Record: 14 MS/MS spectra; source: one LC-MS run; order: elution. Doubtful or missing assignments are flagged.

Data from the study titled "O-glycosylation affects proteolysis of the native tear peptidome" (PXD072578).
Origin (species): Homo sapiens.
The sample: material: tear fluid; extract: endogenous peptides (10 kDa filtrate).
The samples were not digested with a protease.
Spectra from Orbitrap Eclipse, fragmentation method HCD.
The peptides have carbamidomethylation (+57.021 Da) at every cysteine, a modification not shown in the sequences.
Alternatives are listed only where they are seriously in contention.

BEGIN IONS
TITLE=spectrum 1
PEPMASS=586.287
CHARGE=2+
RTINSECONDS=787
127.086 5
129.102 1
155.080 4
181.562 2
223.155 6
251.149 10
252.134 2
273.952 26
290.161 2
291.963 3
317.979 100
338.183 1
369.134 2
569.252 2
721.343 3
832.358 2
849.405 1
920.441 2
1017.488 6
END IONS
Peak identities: 127.086: a2+; 155.080: b2+; 252.134: b3+; 721.343: y8+; 849.405: y9+; 920.441: y10+; 1017.488: y11+
Best hit: GPPAQGGSKSQSA [90%]
Intensity explained: 12%
Bonds covered: 4 of 12

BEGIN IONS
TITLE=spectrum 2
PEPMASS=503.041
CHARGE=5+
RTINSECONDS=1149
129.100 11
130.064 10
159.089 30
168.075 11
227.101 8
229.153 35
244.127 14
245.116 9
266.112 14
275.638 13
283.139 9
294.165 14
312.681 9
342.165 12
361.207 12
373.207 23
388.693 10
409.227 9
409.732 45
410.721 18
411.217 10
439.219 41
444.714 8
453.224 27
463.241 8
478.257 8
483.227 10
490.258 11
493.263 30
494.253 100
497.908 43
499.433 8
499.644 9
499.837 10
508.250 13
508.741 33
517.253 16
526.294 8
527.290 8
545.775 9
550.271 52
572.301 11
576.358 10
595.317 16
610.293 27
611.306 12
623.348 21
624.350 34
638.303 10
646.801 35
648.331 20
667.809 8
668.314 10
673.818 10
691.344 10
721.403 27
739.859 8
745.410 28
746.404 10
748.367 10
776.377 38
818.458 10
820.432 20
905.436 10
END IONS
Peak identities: 159.089: W immonium; 373.207: y6++; 444.714: y7-NH3++; 453.224: y7++; 463.241: y3+; 499.433: precursor-H2O^5; 499.644: precursor-NH3^5; 508.741: y8-NH3++; 517.253: y8++; 545.775: b8++; 576.358: b4+; 610.293: y9++; 646.801: b10++; 667.809: y10++; 668.314: y10++ isotope; 745.410: y6+; 905.436: y7+
Best hit: RYKKPECQSDWQCPGKKRC [90%]
Intensity explained: 26%
Bonds covered: 8 of 18

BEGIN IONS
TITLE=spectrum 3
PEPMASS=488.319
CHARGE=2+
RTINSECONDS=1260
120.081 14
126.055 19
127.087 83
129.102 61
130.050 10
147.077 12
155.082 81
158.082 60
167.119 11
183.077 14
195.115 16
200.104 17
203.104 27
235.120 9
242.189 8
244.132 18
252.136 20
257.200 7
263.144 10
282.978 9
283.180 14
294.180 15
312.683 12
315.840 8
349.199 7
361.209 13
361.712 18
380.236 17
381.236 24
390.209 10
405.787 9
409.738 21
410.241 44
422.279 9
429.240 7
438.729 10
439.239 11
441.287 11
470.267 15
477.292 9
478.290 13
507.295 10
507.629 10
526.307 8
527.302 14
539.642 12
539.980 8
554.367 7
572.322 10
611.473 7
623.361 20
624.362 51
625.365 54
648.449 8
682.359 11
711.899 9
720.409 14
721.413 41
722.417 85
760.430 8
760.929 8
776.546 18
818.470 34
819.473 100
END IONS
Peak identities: 120.081: F immonium; 183.077: b2-NH3+; 200.104: b2+; 294.180: y2+; 405.787: b7++; 422.279: y3+; 441.287: b4+; 554.367: b5+; 648.449: y5+; 776.546: y6+
Best hit: AQKLLKKF [90%]
Intensity explained: 9%
Bonds covered: 6 of 7

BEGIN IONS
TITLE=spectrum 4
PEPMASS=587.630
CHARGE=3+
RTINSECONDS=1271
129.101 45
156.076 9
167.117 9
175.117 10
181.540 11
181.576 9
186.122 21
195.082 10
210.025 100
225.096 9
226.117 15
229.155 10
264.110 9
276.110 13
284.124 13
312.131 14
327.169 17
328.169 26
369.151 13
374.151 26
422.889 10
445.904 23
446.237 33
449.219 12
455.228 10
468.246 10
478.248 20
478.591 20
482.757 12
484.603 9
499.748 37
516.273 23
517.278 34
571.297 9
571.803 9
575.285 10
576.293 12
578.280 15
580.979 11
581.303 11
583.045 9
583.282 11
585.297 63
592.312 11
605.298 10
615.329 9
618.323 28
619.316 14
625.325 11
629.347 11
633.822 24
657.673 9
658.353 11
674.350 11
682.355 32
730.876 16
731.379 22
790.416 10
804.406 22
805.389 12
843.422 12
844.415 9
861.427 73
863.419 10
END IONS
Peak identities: 186.122: b2+; 226.117: b5-NH3++; 284.124: y3-NH3+; 517.278: internal PPPPQ; 575.285: y6-NH3+; 576.293: b12-H2O++; 585.297: b12++; 592.312: y6+; 633.822: b13++; 682.355: b14++; 730.876: b15++; 731.379: b15++ isotope; 790.416: b8+; 843.422: y9+
Best hit: GKPQGPPQQGGHPPPPQG [90%]
Intensity explained: 25%
Bonds covered: 7 of 17

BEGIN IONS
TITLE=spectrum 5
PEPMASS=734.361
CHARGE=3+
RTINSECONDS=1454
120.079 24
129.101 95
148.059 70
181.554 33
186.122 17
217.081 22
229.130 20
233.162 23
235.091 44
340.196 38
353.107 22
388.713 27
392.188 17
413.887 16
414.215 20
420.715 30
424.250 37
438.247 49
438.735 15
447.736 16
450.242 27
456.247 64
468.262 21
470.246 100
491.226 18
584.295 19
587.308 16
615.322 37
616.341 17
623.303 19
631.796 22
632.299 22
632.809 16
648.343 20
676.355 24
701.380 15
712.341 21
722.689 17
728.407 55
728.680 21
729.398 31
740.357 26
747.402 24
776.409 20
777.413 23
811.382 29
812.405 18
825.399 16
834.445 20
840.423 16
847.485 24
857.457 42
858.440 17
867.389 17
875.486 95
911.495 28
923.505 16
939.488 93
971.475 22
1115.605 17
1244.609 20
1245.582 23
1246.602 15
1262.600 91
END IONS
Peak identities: 120.079: b3-H2O++; 148.059: y1+; 217.081: y2-H2O+; 235.091: y2+; 340.196: internal PGGK; 420.715: b9++; 470.246: b10++; 615.322: internal PGGKQF; 623.303: y12-NH3++; 631.796: y12++; 632.299: y12++ isotope; 728.680: precursor-NH3+++; 777.413: b16++; 840.423: b9+; 875.486: b10-CH4SO+; 911.495: a10+; 939.488: b10+; 1244.609: y12-H2O+; 1245.582: y12-NH3+; 1262.600: y12+
Best hit: KAGKGM[Oxidation]HGGVPGGKQFIENGSE [60%]

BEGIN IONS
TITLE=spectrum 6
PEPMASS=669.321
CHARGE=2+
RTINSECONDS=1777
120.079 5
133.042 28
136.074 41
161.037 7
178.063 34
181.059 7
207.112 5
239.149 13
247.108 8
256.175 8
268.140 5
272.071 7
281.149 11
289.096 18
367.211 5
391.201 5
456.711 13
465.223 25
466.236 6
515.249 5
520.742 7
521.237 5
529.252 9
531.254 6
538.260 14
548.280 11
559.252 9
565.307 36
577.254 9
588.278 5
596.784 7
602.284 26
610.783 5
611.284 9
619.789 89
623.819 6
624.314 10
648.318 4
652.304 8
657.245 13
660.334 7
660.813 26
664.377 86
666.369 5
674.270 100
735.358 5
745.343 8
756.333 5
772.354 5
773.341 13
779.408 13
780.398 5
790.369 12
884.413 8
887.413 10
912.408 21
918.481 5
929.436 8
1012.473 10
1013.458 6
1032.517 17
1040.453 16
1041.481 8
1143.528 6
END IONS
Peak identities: 133.042: a1+; 136.074: Y immonium; 256.175: internal VR; 272.071: b2-NH3+; 281.149: y2+; 289.096: b2+; 456.711: b7-NH3++; 465.223: b7++; 520.742: b8-NH3++; 529.252: b8++; 548.280: y4-NH3+; 565.307: y4+; 610.783: b9++; 657.245: b5-NH3+; 660.813: precursor-NH3++; 664.377: y5+; 674.270: b5+; 745.343: a6+; 773.341: b6+; 779.408: y6+; 912.408: b7-NH3+; 918.481: y7-NH3+; 929.436: b7+; 1032.517: y8-NH3+
Best hit: CQNRDVRQYV [99%]
Intensity explained: 56%
Bonds covered: 7 of 9

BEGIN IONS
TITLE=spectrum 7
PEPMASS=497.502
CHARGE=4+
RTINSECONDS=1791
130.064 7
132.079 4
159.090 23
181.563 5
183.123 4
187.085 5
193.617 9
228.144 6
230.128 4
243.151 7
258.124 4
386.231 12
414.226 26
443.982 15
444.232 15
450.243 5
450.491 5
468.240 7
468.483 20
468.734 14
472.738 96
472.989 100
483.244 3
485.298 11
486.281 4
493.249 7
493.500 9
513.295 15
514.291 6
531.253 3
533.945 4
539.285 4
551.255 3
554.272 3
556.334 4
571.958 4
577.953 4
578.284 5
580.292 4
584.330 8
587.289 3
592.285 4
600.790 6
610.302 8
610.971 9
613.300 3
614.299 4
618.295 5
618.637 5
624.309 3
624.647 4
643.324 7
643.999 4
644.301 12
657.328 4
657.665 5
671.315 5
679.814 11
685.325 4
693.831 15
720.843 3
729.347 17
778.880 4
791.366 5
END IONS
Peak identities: 159.090: W immonium; 228.144: b2+; 386.231: a3+; 414.226: b3+; 485.298: a4+; 493.249: precursor-NH3++++; 493.500: precursor-NH3++++ isotope; 513.295: b4+; 531.253: y8++; 556.334: a5+; 584.330: b5+; 587.289: y13+++; 600.790: y9-NH3++; 610.971: y14+++; 613.300: y5-H2O+; 614.299: y5-NH3+; 693.831: y10-NH3++; 729.347: y11-NH3++; 778.880: y12-NH3++
Best hit: RAWVAWRNRCQNRDV [90%]
Intensity explained: 28%
Bonds covered: 6 of 14

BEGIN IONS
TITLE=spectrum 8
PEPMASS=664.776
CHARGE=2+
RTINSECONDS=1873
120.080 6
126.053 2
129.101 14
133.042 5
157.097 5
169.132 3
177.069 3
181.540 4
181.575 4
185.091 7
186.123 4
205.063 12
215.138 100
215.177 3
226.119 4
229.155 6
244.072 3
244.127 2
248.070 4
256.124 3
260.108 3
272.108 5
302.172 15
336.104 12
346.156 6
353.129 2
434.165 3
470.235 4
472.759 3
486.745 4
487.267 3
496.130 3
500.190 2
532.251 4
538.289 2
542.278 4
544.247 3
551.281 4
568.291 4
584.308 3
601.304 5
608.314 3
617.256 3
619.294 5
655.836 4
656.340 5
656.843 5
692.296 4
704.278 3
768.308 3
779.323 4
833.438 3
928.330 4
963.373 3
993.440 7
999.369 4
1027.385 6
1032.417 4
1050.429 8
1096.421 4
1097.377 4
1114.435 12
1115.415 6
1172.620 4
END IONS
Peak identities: 133.042: C(cam) immonium; 157.097: internal SP-CO; 177.069: a2+; 185.091: internal SP; 186.123: internal GK; 205.063: b2+; 215.138: y2+; 248.070: internal SC; 260.108: internal CV; 272.108: b3-CH4SO+; 302.172: y3+; 336.104: b3+; 346.156: internal CGK; 496.130: b4+; 617.256: b6-CH4SO+; 928.330: b8+; 993.440: y9+; 1027.385: b9+; 1096.421: b10-H2O+; 1097.377: b10-NH3+; 1114.435: b10+
Best hit: M[Oxidation]GMCGKSCVSPV [95%]
Intensity explained: 57%
Bonds covered: 6 of 11

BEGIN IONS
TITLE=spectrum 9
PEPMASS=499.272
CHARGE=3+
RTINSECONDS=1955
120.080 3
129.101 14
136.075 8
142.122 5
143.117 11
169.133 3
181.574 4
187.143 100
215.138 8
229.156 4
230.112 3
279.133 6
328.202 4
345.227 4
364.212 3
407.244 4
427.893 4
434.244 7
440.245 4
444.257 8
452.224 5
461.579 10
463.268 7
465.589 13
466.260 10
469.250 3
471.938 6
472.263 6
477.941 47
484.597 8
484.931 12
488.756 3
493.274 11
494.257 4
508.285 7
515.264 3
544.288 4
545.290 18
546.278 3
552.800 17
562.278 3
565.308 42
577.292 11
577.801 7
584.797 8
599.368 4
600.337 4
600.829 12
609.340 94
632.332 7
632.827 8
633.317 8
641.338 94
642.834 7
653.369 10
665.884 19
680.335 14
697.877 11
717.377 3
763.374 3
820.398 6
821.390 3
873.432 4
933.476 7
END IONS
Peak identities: 136.075: Y immonium; 187.143: a2+; 215.138: b2+; 328.202: y3-NH3+; 345.227: y3+; 427.893: y11+++; 465.589: y12+++; 466.260: b8++; 477.941: precursor-CH4SO+++; 493.274: precursor-H2O+++; 508.285: y4+; 545.290: y10-CH4SO++; 565.308: y5+; 577.292: y10++; 609.340: y11-CH4SO++; 632.332: y11-H2O++; 632.827: y11-NH3++; 641.338: y11++; 665.884: y12-CH4SO++; 680.335: y6+; 697.877: y12++; 763.374: y7-CH4SO+; 820.398: y8-CH4SO+; 933.476: y9-CH4SO+
Best hit: TLKRLGM[Oxidation]DGYRGI [99%]
Intensity explained: 69%
Bonds covered: 7 of 12

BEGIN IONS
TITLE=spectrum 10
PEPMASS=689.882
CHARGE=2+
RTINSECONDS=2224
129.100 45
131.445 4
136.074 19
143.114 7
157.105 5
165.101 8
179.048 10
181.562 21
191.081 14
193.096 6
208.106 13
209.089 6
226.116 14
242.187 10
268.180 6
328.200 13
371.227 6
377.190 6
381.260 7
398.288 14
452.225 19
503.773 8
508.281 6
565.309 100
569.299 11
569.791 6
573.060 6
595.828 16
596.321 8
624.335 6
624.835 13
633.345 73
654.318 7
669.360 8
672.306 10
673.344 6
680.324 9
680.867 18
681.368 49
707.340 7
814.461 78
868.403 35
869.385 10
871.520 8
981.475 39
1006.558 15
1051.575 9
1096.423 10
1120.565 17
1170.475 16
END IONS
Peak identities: 136.074: Y immonium; 242.187: b2+; 328.200: y3-NH3+; 381.260: b3-NH3+; 398.288: b3+; 508.281: y4+; 565.309: y5+; 569.299: y10++; 595.828: b10++; 624.335: b11++; 624.835: y11-NH3++; 633.345: y11++; 680.324: y6+; 680.867: precursor-H2O++; 681.368: precursor-NH3++; 814.461: b7+; 868.403: y8+; 981.475: y9+; 1120.565: y10-NH3+
Best hit: LKRLGMDGYRGI [99%]
Intensity explained: 62%
Bonds covered: 9 of 11

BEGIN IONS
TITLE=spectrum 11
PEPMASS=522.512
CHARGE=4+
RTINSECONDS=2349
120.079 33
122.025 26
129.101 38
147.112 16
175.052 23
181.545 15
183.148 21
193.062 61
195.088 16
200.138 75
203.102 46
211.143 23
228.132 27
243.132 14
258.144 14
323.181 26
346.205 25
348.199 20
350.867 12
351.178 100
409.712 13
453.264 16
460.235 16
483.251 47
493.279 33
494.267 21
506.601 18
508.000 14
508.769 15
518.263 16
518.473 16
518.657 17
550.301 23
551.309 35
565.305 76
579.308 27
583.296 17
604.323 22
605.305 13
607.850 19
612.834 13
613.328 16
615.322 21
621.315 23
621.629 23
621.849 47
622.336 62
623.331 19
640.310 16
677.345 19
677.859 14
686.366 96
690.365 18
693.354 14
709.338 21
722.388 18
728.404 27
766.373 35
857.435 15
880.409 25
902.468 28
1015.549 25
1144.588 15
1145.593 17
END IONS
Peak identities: 120.079: F immonium; 129.101: y1-H2O+; 147.112: y1+; 195.088: b2+; 258.144: y2-NH3+; 323.181: a4+; 346.205: y3+; 351.178: b4+; 409.712: b9++; 460.235: b14+++; 483.251: b10++; 493.279: y4+; 518.263: precursor-NH3++++; 604.323: b12++; 605.305: y5-NH3+; 615.322: internal PGGKQF; 690.365: b8+; 709.338: y6+; 766.373: y7+; 880.409: y8+
Best hit: HGGVPGGKQFIENGSEFAQK [99%]
Intensity explained: 32%
Bonds covered: 11 of 19

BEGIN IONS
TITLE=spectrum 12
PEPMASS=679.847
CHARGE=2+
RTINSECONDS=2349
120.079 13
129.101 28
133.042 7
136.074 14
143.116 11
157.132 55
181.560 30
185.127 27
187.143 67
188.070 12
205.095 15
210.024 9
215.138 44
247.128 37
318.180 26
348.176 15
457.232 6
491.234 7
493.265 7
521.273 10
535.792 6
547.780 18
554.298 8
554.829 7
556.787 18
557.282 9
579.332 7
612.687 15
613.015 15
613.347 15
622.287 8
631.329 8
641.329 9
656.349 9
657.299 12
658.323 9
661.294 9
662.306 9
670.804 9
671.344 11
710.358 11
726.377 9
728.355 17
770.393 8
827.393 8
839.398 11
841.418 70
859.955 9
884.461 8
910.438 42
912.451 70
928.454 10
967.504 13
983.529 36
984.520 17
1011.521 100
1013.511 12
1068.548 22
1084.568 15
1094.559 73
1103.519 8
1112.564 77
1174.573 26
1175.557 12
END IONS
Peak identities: 157.132: a2+; 185.127: b2+; 187.143: internal TL-CO; 215.138: internal TL; 247.128: y2+; 348.176: y3+; 547.780: b11-H2O++; 556.787: b11++; 671.344: precursor-NH3++; 726.377: b7+; 841.418: b8+; 884.461: a9+; 912.451: b9+; 983.529: a10+; 1011.521: b10+; 1084.568: a11+; 1094.559: b11-H2O+; 1103.519: y10+; 1112.564: b11+; 1174.573: y11+
Best hit: AIAENRADAVTLD [99%]
Intensity explained: 59%
Bonds covered: 7 of 12

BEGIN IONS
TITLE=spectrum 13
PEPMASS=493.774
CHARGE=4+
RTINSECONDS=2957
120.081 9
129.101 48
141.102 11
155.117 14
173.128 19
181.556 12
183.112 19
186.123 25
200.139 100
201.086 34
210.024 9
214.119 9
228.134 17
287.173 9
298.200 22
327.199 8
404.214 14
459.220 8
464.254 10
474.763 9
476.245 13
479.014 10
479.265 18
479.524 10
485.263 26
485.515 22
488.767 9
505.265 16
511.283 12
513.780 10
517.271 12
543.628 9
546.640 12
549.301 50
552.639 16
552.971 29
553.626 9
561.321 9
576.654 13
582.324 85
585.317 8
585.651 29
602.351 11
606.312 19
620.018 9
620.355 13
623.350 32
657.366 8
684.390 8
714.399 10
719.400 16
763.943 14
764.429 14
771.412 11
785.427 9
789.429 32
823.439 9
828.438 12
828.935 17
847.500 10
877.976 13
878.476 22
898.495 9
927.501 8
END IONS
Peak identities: 120.081: F immonium; 200.139: a2+; 201.086: y2-H2O+; 228.134: b2+; 287.173: internal TGK; 327.199: b3+; 404.214: y4+; 505.265: y5+; 511.283: y13+++; 549.301: y14+++; 582.324: y15+++; 606.312: y6+; 620.018: y16+++; 620.355: y16+++ isotope; 684.390: y12-NH3++; 719.400: y7+; 823.439: y14++; 847.500: y8+
Best hit: NLVNFHRMIKLTTGKEA [99%]
Intensity explained: 38%
Bonds covered: 9 of 16

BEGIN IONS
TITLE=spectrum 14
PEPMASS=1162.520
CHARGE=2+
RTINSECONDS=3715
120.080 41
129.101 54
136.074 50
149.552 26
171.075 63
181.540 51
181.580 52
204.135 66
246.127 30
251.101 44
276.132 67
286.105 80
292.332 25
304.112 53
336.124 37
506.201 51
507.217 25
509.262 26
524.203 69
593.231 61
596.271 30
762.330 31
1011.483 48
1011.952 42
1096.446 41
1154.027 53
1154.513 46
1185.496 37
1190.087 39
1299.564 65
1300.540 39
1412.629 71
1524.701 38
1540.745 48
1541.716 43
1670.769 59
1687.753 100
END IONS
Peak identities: 120.080: F immonium; 129.101: y1-H2O+; 136.074: Y immonium; 171.075: b2-H2O+; 204.135: y2+; 276.132: internal FQ; 286.105: b3-H2O+; 304.112: b3+; 524.203: b5+; 593.231: y5+; 762.330: y12-NH3++; 1154.027: precursor-NH3++; 1185.496: y9+; 1299.564: y10+; 1412.629: y11+; 1687.753: y13+
Best hit: STDYGIFQINSRYWCNDGK [90%]
Intensity explained: 53%
Bonds covered: 8 of 18